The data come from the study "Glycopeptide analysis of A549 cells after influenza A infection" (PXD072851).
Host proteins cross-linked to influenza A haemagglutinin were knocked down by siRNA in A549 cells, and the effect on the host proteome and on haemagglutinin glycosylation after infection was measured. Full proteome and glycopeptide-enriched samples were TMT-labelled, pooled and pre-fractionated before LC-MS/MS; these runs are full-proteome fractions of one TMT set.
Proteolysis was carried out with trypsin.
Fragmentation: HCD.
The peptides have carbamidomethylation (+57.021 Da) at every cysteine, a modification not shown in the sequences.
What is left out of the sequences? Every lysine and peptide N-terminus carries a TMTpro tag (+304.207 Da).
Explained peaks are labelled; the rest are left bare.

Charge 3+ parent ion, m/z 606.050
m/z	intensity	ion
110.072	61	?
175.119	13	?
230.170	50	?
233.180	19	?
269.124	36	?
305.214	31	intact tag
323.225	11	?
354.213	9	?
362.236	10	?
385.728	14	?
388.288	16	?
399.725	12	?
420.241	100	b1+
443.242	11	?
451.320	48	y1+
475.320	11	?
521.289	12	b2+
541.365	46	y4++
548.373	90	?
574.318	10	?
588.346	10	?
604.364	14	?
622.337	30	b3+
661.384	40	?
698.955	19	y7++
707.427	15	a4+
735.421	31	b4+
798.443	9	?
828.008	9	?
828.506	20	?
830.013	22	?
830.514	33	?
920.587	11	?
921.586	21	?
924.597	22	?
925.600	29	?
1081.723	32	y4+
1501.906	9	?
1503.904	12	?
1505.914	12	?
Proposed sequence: N(+0.98)TTIPTKK [99%]
Modifications: deamidation on N1
Calculated mass: 1815.1287 Da
Explained intensity: 36%
Cleavages seen: 5 of 7
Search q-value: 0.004
Source protein: Stress-70 protein, mitochondrial (HSPA9, P38646)
Protein's organism: Homo sapiens